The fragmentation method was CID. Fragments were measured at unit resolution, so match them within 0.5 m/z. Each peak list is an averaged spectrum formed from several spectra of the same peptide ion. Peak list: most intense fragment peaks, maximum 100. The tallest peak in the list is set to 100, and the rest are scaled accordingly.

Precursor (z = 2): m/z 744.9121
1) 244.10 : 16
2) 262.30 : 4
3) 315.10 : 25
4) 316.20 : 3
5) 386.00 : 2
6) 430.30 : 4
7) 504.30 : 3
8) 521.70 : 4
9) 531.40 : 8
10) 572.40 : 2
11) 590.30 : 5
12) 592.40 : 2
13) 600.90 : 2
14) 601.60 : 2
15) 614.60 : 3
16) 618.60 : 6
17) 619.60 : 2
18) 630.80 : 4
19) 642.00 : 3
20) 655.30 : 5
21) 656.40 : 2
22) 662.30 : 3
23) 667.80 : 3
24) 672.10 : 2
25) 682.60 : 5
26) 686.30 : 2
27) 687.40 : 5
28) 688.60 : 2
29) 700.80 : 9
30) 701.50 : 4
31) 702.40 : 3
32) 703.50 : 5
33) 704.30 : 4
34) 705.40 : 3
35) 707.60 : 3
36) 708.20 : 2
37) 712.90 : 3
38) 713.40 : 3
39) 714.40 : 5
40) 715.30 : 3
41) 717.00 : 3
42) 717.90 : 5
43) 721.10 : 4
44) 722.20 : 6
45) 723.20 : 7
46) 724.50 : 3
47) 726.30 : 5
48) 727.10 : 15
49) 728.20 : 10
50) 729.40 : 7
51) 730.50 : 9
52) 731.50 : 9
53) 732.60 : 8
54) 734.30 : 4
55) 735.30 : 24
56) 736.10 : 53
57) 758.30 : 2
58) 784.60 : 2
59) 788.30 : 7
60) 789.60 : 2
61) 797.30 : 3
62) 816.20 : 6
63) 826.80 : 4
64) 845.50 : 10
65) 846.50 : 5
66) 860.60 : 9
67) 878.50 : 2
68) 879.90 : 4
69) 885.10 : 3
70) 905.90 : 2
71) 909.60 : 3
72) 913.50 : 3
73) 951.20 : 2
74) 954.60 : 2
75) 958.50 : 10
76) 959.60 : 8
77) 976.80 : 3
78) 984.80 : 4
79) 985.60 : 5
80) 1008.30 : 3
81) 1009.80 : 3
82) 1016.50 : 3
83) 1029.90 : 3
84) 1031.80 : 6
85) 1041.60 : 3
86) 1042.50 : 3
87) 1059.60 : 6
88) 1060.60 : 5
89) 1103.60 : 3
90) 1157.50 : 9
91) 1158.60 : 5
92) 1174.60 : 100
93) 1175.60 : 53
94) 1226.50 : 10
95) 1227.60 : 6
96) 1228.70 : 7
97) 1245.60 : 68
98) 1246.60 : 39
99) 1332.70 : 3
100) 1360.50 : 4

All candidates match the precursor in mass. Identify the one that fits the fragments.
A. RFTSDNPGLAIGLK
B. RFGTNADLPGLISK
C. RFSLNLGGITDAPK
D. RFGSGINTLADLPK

RFSLNLGGITDAPK, labeled C.

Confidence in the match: near certain, 99%
Annotated peaks: 244.10 [y2], 315.10 [y3], 430.30 [y4], 504.30 [b4], 531.40 [y5], 590.30 [a5], 713.40 [b6-H2O], 714.40 [b6-NH3], 736.10 [p-H2O(2+)], 758.30 [y8], 788.30 [b7], 845.50 [b8], 846.50 [b8+i], 958.50 [b9], 985.60 [y10], 1041.60 [b10-H2O], 1042.50 [b10-NH3], 1059.60 [b10], 1060.60 [b10+i], 1157.50 [b11-NH3], 1158.60 [b11-NH3+i], 1174.60 [b11], 1175.60 [b11+i], 1245.60 [b12], 1246.60 [b12+i], 1332.70 [y13]